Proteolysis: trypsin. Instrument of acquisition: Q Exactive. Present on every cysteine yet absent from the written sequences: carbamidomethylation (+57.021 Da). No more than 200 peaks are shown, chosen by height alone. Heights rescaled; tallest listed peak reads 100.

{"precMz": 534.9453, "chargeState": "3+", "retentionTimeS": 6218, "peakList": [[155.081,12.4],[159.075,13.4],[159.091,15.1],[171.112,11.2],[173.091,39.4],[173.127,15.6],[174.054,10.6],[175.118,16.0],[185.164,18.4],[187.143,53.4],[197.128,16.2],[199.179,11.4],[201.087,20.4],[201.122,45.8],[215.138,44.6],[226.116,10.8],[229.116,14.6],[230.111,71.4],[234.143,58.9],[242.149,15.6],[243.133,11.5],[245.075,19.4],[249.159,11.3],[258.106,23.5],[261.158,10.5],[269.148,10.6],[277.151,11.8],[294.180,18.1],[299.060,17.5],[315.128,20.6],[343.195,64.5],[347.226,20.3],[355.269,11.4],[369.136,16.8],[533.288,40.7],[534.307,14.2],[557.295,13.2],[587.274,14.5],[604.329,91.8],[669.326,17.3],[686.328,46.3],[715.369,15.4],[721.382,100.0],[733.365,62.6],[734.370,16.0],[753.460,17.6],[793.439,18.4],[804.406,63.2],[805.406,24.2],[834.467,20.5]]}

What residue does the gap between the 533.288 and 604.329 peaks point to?
gap=71.041; residue=alanine (A); residue mass=71.037

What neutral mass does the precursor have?
The expression (m/z − 1.00728) × 3 evaluates to 1601.814 Da.

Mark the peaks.
AE-CO internal = 173.091 | IS-CO internal = 173.127 | AE internal = 201.087 | IS internal = 201.122 | EI-CO internal = 215.138 | DI internal = 229.116 | b2 = 230.111 | y2 = 234.143 | QL internal = 242.149 | EI internal = 243.133 | DE internal = 245.075 | AAD internal = 258.106 | b3 = 343.195 | y3 = 347.226 | y5 = 533.288 | b5 = 557.295 | y6 = 604.329 | b6 = 686.328 | y7 = 733.365 | y7 isotope = 734.370 | y8 = 804.406 | y8 isotope = 805.406

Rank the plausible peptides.
TQLVDEIAEAADISK
Confidence: almost certain

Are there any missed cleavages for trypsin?
No site was missed.

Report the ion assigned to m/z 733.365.
The identity of the m/z 733.365 peak is y7: the last 7 residues (EAADISK), charge 1+.